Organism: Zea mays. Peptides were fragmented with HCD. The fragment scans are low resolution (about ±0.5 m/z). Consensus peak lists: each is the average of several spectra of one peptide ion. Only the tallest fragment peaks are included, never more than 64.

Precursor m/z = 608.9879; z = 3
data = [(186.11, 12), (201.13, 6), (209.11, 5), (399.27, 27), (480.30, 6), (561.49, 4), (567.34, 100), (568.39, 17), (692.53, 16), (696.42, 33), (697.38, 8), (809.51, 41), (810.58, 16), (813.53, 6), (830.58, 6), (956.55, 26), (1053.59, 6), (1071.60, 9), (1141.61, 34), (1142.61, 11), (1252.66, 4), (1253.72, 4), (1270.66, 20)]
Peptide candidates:
1. SVVGVLEANFIEPAHDK - secure
Mods: none; Theoretical neutral mass: 1823.9418 Da; Share of listed intensity explained: 87%
Labelled peaks: 399.27 y3, 567.34 y5, 696.42 y6, 809.51 y7, 956.55 y8, 1141.61 y10, 1270.66 y11, 692.53 y12²⁺, 1053.59 y9-NH3, 1252.66 y11-H2O, 1253.72 y11-NH3, 568.39 y5 iso1, 697.38 y6 iso1, 810.58 y7 iso1, 1142.61 y10 iso1